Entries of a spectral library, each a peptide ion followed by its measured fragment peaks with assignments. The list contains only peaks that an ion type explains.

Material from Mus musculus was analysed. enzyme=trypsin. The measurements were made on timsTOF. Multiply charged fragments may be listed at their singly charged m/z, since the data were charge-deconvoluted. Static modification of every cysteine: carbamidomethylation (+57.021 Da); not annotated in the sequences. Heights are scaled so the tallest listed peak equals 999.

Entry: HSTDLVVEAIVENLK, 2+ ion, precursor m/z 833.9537
129.102 = 912 (y_1-H2O)
130.087 = 282 (y_1-NH3)
147.113 = 474 (y_1)
207.088 = 269 (b_2-H2O)
225.099 = 858 (b_2)
260.198 = 263 (y_2)
343.161 = 192 (int. VEN)
374.240 = 179 (y_3)
441.167 = 258 (b_4)
503.284 = 269 (y_4)
526.261 = 181 (a_5)
536.245 = 177 (b_5-H2O)
554.256 = 411 (b_5)
602.352 = 246 (y_5)
653.329 = 327 (b_6)
752.393 = 190 (b_7)
881.443 = 164 (b_8)
952.475 = 528 (b_9)
1014.589 = 306 (y_9)
1065.558 = 204 (b_10)
1442.814 = 290 (y_13)
1529.848 = 215 (y_14)
1666.909 = 999 (p)
Confidence: 99%